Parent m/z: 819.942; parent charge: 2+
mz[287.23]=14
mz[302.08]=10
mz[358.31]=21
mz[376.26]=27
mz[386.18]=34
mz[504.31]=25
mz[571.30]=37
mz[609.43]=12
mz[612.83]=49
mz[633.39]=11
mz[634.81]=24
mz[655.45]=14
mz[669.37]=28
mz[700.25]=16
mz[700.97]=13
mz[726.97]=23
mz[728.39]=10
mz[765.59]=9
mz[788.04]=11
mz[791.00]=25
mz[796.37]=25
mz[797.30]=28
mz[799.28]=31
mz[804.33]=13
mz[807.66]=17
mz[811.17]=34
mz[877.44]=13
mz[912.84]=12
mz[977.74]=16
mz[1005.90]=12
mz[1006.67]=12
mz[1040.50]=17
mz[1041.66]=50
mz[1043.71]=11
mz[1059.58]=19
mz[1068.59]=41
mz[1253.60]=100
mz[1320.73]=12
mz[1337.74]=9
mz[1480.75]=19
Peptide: (+229.16)-GVPLNDQDRIPW
Posterior probability: 99%
Explained intensity: 49%; Cleavages seen: 6 of 11; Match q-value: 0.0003; Taxon: Rattus norvegicus; Precursor neutral mass: 1637.869 Da; Cleavage: one end was not made by the enzyme; Order not fixed by the main ion series: P3-L4, N5-D8, P11-W12
Peak labels: 287.23 -> b1, 302.08 -> y2, 358.31 -> a2, 386.18 -> b2, 571.30 -> y4, 612.83 -> b9(2+), 669.37 -> y5-17 or b10(2+), 796.37 -> y6-18, 811.17 -> precursor-18(2+), 1040.50 -> a8, 1043.71 -> y8, 1068.59 -> b8, 1253.60 -> y10, 1320.73 -> b10-17, 1337.74 -> b10

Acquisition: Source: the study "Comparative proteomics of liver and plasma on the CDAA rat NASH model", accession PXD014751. organism=Rattus norvegicus. Sample conditions: strain: Han Wistar (RjHan:WI); time: 12 weeks on diet; diet: CDAA and CSAA animals mixed in one TMT plex. The enzyme used for digestion was trypsin. Acquisition: CID on Orbitrap Fusion Lumos. Low-resolution MS/MS; allow 0.5 m/z on fragment masses.